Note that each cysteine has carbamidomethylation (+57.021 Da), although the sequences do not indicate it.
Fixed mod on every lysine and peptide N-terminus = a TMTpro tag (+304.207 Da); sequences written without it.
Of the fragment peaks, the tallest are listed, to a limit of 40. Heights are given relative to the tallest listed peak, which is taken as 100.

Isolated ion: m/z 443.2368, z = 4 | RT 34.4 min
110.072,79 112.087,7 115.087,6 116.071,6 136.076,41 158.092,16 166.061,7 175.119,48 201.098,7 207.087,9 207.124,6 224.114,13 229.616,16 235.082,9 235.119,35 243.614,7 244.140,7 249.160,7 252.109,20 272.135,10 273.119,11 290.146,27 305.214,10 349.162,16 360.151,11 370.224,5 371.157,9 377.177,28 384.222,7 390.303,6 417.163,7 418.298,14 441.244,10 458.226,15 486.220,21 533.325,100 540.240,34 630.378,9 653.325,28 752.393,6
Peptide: LDPHNHVLYSN(deam)R (prob. 0.99)
PTMs: deamidation on N11
Molecular formula: C72[13C]7H121N21[15N]2O23
Intensity explained: 84%
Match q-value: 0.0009
Protein: Stress-induced-phosphoprotein 1 (STIP1, P31948)
Protein positions: 33-44
Species: Homo sapiens
Measured neutral mass: 1768.918 Da
Fragment assignments: [(175.119, "y1"), (290.146, "y2"), (377.177, "y3"), (540.240, "y4"), (653.325, "y5"), (752.393, "y6"), (418.298, "b1"), (533.325, "b2"), (630.378, "b3"), (384.222, "b4++"), (441.244, "b5++"), (158.092, "y1-NH3"), (272.135, "y2-H2O"), (273.119, "y2-NH3"), (360.151, "y3-NH3"), (390.303, "a1"), (207.124, "int. PH-CO"), (224.114, "int. HN-CO"), (235.119, "int. PH"), (252.109, "int. HN"), (349.162, "int. PHN"), (486.220, "int. PHNH"), (110.072, "imm H"), (112.087, "imm R-NH3"), (136.076, "imm Y"), (305.214, "tag ion")]

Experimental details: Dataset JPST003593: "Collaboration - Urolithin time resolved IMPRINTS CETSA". Derived from Homo sapiens. HEK293 cells treated, heat-challenged (IMPRINTS-CETSA), soluble proteins digested, TMT16-labelled, pooled and fractionated offline; fractions analysed by LC-MS/MS on a Q Exactive. Sample details: strain: HEK293; material: cells; fraction: 8. Peptides were produced with trypsin as the protease. Fragment spectra were generated by HCD and measured on Q Exactive.